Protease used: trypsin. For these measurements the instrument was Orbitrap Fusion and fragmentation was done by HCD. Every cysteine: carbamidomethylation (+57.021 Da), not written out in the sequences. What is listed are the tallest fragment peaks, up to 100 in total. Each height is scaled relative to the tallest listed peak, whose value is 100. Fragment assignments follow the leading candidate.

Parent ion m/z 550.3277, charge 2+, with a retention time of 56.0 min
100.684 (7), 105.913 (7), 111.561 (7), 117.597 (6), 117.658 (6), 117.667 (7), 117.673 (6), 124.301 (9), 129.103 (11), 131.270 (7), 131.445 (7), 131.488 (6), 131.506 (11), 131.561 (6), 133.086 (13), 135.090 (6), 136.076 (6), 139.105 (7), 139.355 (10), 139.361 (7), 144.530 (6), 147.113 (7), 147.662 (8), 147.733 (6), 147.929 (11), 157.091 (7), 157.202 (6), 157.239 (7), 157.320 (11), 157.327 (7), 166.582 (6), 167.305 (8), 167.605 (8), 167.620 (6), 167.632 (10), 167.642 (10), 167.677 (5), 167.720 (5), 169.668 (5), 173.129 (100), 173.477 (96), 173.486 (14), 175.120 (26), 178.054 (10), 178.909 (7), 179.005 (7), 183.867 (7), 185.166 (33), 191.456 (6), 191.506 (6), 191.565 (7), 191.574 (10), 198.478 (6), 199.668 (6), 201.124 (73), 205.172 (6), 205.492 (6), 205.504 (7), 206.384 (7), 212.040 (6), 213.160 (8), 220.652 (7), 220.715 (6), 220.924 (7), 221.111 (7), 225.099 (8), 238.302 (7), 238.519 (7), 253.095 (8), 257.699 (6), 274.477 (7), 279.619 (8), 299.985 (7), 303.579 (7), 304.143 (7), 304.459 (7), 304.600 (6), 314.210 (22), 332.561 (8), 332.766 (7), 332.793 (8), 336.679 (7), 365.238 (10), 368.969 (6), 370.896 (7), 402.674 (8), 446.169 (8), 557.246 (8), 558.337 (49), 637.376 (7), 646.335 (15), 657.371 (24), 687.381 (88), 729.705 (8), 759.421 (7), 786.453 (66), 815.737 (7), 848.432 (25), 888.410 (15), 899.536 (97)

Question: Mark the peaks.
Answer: {"a2": 173.129, "y1": 175.120, "b2": 201.124, "b3": 314.210, "y5": 558.337, "y6": 687.381, "y7": 786.453, "y8": 899.536}

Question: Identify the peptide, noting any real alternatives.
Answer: TVLVEGLNVR
Confidence in the match: near certain, 99%

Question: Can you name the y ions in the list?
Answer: y1, y5, y6, y7 and y8.

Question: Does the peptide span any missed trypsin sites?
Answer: No site was missed.

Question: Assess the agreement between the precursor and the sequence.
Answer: Using the theoretical m/z of 550.3271, one obtains an error of +1.0 ppm.